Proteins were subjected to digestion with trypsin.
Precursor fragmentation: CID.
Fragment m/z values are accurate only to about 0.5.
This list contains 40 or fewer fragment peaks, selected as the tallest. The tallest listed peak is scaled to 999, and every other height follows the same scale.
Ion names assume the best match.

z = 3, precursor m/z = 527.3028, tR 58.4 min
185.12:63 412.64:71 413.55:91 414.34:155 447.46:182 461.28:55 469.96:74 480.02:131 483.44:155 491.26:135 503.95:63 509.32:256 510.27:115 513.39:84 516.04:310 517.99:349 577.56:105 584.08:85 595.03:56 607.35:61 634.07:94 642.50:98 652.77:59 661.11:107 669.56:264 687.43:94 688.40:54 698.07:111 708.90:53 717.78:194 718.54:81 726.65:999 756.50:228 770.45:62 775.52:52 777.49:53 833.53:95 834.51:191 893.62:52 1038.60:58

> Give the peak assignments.
414.34 -> y4, 513.39 -> y5, 642.50 -> y6, 756.50 -> y7, 893.62 -> y8, 447.46 -> y8 2+, 503.95 -> y9 2+, 577.56 -> y10 2+, 634.07 -> y11 2+, 726.65 -> y13 2+, 687.43 -> b6, 469.96 -> b8 2+, 584.08 -> b10 2+, 661.11 -> b12 2+, 669.56 -> y12 2+ or b6-H2O, 717.78 -> b13 2+ or y13-H2O 2+, 688.40 -> b6 13C

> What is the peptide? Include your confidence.
KNALFLHNEVPGIK
P(correct): 99%
Close rivals: none found

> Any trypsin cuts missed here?
After K1; 1 in total.

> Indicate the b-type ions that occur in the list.
b6, b8, b10 and b12.

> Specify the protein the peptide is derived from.
5-methyltetrahydrofolate-homocysteine methyltransferase (metH, A0A0H3KAS5), residues 529 to 542.

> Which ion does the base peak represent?
At m/z 726.65: y13 2+, corresponding to the last 13 residues (NALFLHNEVPGIK), charge 2+.